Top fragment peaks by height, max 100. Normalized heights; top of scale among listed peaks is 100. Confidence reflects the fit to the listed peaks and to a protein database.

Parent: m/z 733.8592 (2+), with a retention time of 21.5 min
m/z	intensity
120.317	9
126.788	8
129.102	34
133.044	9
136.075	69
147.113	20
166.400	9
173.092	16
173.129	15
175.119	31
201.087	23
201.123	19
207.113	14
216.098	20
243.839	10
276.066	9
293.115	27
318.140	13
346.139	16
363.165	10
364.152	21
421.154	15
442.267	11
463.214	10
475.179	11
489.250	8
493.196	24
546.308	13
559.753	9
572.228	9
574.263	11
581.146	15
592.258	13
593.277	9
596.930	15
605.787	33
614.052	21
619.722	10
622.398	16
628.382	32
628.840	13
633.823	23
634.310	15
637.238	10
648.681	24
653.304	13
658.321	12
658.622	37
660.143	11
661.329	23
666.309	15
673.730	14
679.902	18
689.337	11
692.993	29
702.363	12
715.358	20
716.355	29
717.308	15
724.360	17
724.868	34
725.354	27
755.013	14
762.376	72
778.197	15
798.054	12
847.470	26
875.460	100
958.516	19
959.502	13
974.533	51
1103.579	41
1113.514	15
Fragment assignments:
ion	m/z
y1	175.119
y4	546.308
y5	661.329
y6	762.376
y7	875.460
y8	974.533
y9	1103.579
y10++	633.823
b2	201.087
b3	364.152
b4	493.196
b5	592.258
b3-H2O	346.139
b4-H2O	475.179
a2	173.092
prec-H2O++	724.868
prec-NH3++	725.354
internal YE	293.115
imm(Y)	136.075
Candidate sequences:
1) EAYEVLTDDQKR (high)
Calculated mass: 1465.7049 Da
Error: -0.7 ppm
Explained intensity: 43%
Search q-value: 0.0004
Measured neutral mass: 1465.704 Da
Stretches of unproven order: E1-A2, D9-K11

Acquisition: Digestion enzyme: trypsin. Mass spectrometer LTQ Orbitrap Elite, fragmentation HCD.